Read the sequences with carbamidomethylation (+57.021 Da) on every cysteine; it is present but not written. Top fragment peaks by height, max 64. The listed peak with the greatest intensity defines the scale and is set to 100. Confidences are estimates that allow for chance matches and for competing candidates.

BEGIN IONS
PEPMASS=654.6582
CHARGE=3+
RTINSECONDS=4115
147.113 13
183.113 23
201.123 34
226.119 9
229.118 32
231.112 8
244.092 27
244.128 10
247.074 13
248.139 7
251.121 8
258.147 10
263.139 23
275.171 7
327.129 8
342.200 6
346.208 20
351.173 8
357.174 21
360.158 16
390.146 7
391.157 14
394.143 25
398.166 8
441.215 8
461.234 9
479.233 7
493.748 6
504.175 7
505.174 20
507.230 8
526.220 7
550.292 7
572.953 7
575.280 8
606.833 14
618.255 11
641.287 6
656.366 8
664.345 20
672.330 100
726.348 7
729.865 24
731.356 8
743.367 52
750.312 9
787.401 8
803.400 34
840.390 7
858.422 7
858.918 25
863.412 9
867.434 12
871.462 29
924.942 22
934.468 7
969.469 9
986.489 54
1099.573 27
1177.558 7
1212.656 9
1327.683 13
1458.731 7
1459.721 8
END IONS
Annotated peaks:
y1 +K: 147.113
y2 +Q: 275.171
y3 +A: 346.208
y4 +D: 461.234
y5 +N: 575.280
y6 +P: 672.330
y7 +A: 743.367
y8 +K: 871.462
y9 +D: 986.489
y9(2+): 493.748
y10 +I: 1099.573
y10(2+): 550.292
y11 +L: 1212.656
y11(2+): 606.833
y12 +D: 1327.683
y12(2+): 664.345
y13 +M: 1458.731
y13(2+): 729.865
y14(2+) +F: 803.400
y15(2+) +Q: 867.434
y16(2+) +D: 924.942
b2 +LD: 229.118
b3 +Q: 357.174
b6 +FMD: 750.312
y2-NH3: 258.147
y7-NH3: 726.348
y9-NH3: 969.469
y15-H2O(2+): 858.422
y15-NH3(2+): 858.918
b5-NH3: 618.255
a2: 201.123
DQ internal: 244.092
DK internal: 244.128
MD internal: 247.074
PND internal: 327.129
DLI internal: 342.200
MDL internal: 360.158
FMD internal: 394.143
APND internal: 398.166
FMDL internal: 507.230
Likeliest peptide: LDQFMDLIDKAPNDAQK
How sure: very strong, 99%
Elemental formula: C85H136N22O29S
Bonds covered: 16 of 16
From protein: OmpA family protein (PBR_0350, D8DY01)
Position in protein: 270-286
Measured neutral mass: 1960.953 Da
Order taken from the database: none

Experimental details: The sample material stems from Segatella baroniae B14. Prevotella bryantii B14 was grown anaerobically with or without monensin (ethanol vehicle control) and sampled over 72 h for label-free proteomics. The design compares monensin-treated and control cultures across time points, with triplicate cultures. Conditions of this sample: strain: B14; material: cells; medium: M2-B. Protease: trypsin. Acquisition: HCD on Q Exactive HF.